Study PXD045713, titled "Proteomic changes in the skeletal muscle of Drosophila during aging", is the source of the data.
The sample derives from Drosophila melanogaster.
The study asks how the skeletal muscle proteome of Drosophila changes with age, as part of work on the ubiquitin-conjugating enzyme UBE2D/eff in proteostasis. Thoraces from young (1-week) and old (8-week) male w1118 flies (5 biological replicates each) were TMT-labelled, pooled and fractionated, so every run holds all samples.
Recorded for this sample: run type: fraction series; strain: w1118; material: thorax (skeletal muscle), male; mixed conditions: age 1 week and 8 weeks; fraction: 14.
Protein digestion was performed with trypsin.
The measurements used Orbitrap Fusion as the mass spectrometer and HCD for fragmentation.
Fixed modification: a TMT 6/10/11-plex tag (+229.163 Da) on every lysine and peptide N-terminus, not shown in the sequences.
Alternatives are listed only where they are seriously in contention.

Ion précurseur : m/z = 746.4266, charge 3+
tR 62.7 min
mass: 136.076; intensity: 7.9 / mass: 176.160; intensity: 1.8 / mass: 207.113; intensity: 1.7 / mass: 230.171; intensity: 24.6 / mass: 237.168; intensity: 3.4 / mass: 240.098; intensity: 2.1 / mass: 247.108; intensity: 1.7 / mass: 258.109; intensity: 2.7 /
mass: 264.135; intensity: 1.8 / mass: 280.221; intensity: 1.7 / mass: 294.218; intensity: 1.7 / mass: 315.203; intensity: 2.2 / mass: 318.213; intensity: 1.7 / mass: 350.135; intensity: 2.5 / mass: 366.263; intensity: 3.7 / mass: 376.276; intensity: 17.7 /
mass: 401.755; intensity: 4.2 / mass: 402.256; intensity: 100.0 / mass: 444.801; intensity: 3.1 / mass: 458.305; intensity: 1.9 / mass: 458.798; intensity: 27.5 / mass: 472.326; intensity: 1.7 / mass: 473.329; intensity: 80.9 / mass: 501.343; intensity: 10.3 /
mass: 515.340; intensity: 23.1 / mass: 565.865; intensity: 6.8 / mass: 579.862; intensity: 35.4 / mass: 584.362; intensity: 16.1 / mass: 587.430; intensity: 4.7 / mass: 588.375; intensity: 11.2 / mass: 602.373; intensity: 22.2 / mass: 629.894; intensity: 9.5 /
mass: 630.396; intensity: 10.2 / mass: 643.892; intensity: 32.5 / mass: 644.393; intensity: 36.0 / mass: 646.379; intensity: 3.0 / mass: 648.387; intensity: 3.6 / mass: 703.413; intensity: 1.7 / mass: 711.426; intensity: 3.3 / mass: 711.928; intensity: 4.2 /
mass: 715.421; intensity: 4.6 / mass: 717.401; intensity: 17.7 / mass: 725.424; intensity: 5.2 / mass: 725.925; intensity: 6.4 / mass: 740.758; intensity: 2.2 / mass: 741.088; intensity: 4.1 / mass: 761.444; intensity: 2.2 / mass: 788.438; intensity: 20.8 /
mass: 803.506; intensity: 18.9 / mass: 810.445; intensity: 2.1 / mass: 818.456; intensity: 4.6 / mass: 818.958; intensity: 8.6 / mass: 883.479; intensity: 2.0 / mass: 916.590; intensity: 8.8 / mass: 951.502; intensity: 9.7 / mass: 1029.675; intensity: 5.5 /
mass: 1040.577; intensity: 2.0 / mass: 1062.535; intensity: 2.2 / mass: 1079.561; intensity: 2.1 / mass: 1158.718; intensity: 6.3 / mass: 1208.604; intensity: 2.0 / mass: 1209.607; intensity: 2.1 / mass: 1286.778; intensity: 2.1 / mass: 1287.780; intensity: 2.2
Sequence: KTDIIEQYADEPK
Posterior probability: 99%
Modified residues: only the fixed ones
Precursor error: +0.9 ppm
Matched intensity: 85%
Precursor neutral mass: 2236.258 Da
Residues the ladder does not order: T2-D3
Fragment annotation:
402.256	b3^2
473.329	y2
644.393	b7^2 M+1
579.862	b6^2
643.892	b7^2
458.798	b4^2
230.171	tag ion
515.340	b5^2
602.373	y3
788.438	y5
803.506	b3
717.401	y4
376.276	y1
584.362	y3-H2O
951.502	y6
916.590	b4
818.958	b10^2 M+1
136.076	imm(Y)
725.925	b8^2 M+1
1158.718	b6
1029.675	b5
725.424	b8^2
587.430	b1
818.456	b10^2
741.088	parent-NH3^3 M+1
237.168	y2^2
258.109	internal EQ
350.135	internal YAD
740.758	parent-NH3^3
1287.780	b7 M+1
1062.535	y7-NH3
1209.607	y8 M+1
1286.778	b7
1079.561	y7
240.098	internal EQ-H2O
1208.604	y8
294.218	b1^2